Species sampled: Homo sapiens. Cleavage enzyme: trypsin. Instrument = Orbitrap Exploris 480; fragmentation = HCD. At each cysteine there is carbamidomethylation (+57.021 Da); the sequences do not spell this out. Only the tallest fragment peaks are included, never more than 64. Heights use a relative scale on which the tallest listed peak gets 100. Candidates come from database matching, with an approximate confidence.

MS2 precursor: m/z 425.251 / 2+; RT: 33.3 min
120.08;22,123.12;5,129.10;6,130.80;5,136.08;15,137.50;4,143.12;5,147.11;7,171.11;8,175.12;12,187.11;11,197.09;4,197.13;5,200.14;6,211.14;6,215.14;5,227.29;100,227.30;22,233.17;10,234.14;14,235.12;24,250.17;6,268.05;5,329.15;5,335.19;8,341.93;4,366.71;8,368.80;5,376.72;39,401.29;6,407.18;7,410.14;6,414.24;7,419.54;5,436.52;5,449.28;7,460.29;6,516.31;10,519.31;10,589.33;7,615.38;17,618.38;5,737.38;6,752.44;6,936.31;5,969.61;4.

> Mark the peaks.
175.12 = y1, 401.29 = y3, 516.31 = y4, 615.38 = y5, 752.44 = y6, 376.72 = y6 2+, 235.12 = b2

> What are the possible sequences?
{"PHVDIIR": "99%"}

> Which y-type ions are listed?
y1, y3, y4, y5 and y6.

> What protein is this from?
Transmembrane protein 43 (TMEM43, Q9BTV4), residues 214 to 220.